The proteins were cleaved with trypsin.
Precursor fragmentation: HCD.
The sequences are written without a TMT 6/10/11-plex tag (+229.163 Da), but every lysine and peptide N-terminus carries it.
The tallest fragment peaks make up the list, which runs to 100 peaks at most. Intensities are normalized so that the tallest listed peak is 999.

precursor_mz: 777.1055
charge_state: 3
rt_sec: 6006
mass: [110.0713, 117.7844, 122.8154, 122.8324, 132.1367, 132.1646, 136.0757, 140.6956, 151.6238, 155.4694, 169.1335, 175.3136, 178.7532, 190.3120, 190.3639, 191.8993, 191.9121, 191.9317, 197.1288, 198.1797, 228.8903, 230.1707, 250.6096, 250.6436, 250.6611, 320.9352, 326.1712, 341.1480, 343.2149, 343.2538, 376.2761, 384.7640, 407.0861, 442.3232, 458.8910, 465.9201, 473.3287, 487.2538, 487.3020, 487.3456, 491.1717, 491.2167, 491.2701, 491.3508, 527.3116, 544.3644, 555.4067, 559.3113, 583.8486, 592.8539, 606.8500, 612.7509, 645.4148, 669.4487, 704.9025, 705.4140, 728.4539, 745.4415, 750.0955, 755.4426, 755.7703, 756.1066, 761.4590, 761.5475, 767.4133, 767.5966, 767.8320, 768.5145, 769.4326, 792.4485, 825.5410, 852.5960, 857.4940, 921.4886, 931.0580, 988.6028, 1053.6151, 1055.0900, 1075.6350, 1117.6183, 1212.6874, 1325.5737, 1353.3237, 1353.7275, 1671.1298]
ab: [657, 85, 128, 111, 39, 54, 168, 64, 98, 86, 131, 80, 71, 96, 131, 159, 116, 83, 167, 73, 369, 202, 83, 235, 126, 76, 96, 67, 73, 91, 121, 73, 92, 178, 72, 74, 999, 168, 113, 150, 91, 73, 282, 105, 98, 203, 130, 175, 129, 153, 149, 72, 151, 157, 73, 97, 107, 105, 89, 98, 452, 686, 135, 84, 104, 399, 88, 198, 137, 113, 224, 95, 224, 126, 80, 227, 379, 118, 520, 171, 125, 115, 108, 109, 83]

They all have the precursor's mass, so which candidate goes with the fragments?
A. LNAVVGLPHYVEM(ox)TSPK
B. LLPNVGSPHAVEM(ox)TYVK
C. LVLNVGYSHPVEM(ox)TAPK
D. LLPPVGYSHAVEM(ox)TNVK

LVLNVGYSHPVEM(ox)TAPK (C). Matched fragment ions of the b and y series: 3 for A, 2 for B, 19 for C and 2 for D.

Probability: 0.99
Fragment assignments: 376.2761 = y(1), 473.3287 = y(2), 544.3644 = y(3), 645.4148 = y(4), 792.4485 = y(5), 921.4886 = y(6), 1117.6183 = y(8), 559.3113 = y(8)²⁺, 343.2538 = b(1), 442.3232 = b(2), 555.4067 = b(3), 669.4487 = b(4), 768.5145 = b(5), 825.5410 = b(6), 988.6028 = b(7), 1075.6350 = b(8), 1212.6874 = b(9), 606.8500 = b(9)²⁺, 769.4326 = b(12)²⁺, 728.4539 = y(5)-CH4SO, 857.4940 = y(6)-CH4SO, 1053.6151 = y(8)-CH4SO, 527.3116 = y(8)-CH4SO²⁺, 755.7703 = parent-CH4SO³⁺, 326.1712 = PVE internal, 110.0713 = Imm-H, 136.0757 = Imm-Y, 230.1707 = whole tag, 756.1066 = parent-CH4SO³⁺ 13C